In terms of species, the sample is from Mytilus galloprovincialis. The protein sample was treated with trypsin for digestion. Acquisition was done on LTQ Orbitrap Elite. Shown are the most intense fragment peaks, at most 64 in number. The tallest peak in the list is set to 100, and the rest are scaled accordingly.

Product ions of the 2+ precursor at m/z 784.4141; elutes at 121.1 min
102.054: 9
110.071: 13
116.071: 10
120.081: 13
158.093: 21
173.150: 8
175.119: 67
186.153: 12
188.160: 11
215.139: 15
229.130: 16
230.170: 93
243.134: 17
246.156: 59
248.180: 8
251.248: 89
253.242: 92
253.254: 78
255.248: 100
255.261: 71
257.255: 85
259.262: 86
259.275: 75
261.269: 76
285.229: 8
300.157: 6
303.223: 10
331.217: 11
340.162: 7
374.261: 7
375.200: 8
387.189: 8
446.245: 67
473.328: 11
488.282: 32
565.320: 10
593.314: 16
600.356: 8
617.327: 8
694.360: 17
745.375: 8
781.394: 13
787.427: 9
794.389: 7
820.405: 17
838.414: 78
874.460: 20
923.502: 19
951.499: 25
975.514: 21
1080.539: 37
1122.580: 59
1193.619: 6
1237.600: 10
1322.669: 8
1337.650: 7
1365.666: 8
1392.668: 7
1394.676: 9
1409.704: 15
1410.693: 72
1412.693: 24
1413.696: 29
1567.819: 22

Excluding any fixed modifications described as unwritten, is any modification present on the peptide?
Yes; a TMT 6/10/11-plex tag on the N-terminus.

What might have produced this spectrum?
{"[TMT6plex]-TDFTSGIELEAR": "near certain"}

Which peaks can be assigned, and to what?
102.054 [immonium E]; 120.081 [immonium F]; 158.093 [y1-NH3]; 175.119 [y1]; 229.130 [y2-NH3]; 230.170 [tag ion]; 246.156 [y2]; 300.157 [int(GIE)]; 303.223 [a1]; 331.217 [b1]; 375.200 [y3]; 387.189 [int(SGIE)]; 446.245 [b2]; 488.282 [y4]; 565.320 [a3]; 593.314 [b3]; 617.327 [y5]; 694.360 [b4]; 781.394 [b5]; 787.427 [y7]; 820.405 [b6-H2O]; 838.414 [b6]; 874.460 [y8]; 923.502 [a7]; 951.499 [b7]; 975.514 [y9]; 1080.539 [b8]; 1122.580 [y10]; 1193.619 [b9]; 1237.600 [y11]; 1322.669 [b10]; 1567.819 [prec]

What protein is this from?
Vitellinogen open beta-sheet domain-containing protein (MGAL_10B011716, A0A8B6HL13), residues 2662 to 2673; it is shared, with other genes numbering 1.

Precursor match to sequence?
The deviation from the calculated m/z of 784.4119 is +2.8 ppm.

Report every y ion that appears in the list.
y1, y2, y3, y4, y5, y7, y8, y9, y10 and y11.

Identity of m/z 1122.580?
The peak at m/z 1122.580 is y10: the last 10 residues (FTSGIELEAR), charge 1+.